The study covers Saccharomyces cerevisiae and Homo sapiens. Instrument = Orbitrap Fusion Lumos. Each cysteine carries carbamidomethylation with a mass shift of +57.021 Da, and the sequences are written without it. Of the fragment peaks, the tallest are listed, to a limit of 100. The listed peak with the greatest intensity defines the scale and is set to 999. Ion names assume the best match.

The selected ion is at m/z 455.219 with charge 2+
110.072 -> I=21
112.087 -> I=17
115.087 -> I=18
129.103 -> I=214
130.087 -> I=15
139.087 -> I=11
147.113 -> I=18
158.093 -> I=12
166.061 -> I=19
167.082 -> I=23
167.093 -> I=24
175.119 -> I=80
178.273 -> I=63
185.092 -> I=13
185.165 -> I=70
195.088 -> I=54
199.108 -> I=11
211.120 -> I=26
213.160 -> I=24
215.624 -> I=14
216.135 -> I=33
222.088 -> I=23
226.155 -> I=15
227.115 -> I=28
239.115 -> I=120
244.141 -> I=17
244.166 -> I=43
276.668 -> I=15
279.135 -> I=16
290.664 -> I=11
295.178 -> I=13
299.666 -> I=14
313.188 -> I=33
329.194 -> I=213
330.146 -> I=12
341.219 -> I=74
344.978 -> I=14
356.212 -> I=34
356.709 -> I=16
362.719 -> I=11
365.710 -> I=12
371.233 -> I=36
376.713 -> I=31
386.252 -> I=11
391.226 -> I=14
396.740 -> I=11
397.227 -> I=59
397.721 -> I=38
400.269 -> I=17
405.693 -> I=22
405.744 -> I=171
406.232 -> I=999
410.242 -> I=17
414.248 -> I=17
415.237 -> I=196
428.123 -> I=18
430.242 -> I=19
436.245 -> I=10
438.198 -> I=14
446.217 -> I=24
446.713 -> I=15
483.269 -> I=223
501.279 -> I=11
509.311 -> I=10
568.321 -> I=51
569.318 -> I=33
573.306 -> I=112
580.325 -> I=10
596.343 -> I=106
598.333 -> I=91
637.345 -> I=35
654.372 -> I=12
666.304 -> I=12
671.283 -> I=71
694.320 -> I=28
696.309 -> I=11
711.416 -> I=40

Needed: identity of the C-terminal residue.
R (arginine).

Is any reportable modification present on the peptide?
Yes, as follows: phosphorylation on S5.

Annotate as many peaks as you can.
y1 +R 175.119
y3 +PG 329.194
y6 +GLS(+79.97) 666.304
b2 +SR 244.141
b4 +GL 414.248
y1-17 158.093
y6-98 568.321
y7-98^2+ 362.719
b2-17 227.115
b5-98 483.269
b6-98 580.325
b6-98^2+ 290.664
b7-98 637.345
a4 386.252
precursor-98^2+ 406.232
precursor-18^2+ 446.217
imm(R-17) 112.087
precursor-18^2+ isotope 446.713
y6-98 isotope 569.318

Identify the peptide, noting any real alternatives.
SRGLS(+79.97)PGR (high)